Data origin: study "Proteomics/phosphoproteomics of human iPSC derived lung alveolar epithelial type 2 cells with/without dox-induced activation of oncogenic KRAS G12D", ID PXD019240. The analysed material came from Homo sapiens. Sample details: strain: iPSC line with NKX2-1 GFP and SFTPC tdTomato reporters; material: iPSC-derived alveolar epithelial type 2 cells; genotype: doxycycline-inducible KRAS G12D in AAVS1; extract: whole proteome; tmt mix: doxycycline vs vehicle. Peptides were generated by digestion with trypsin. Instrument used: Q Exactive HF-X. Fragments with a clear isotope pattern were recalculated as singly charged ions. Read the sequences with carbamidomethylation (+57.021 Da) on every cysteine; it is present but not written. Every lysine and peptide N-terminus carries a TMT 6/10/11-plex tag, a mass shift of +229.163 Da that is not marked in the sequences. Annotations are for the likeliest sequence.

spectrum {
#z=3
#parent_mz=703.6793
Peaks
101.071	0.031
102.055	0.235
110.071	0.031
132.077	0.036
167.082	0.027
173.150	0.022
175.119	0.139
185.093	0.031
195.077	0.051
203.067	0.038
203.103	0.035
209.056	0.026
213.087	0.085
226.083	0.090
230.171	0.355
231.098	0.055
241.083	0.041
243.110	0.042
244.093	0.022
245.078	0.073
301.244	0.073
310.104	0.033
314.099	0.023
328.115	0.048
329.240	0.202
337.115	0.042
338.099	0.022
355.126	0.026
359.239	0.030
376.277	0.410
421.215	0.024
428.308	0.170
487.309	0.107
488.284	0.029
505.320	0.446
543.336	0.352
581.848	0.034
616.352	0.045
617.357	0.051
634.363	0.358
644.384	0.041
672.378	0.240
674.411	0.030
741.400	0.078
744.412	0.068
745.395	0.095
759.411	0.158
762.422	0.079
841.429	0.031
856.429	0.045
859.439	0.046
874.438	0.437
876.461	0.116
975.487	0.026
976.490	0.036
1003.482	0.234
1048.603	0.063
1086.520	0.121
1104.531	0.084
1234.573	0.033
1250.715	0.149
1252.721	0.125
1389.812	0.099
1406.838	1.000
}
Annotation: {"y2": 505.320, "b6": 874.438, "y1": 376.277, "y3": 634.363, "cleaved tag": 230.171, "b3": 543.336, "b4": 672.378, "imm E": 102.055, "b7": 1003.482, "b1": 329.240, "b2": 428.308, "b5": 759.411, "b8-H2O": 1086.520, "y5": 876.461, "y2-H2O": 487.309, "y4-NH3": 745.395, "int. EN-H2O": 226.083, "int. ET-H2O": 213.087, "b8": 1104.531, "y4": 762.422, "b5-H2O": 741.400, "a1": 301.244, "int. DE": 245.078, "y4-H2O": 744.412, "int. ET": 231.098, "y5-NH3": 859.439, "b6-H2O": 856.429, "y3-H2O": 616.352, "int. NQ": 243.110, "a4": 644.384, "int. SD": 203.067, "int. ET-CO": 203.103, "imm Q": 101.071, "a7": 975.487, "int. EN": 244.093}
Peptide call: VVDESDETENQEEK
P(correct): 99%
PTMs: only the fixed ones
Chemical formula: C81[13C]8H143N19[15N]2O37
Bond coverage: 13 of 13
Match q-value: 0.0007
Protein match: WD repeat and HMG-box DNA-binding protein 1 (WDHD1, O75717)
Location: 1086-1099
Taxon: Homo sapiens
Measured neutral mass: 2108.016 Da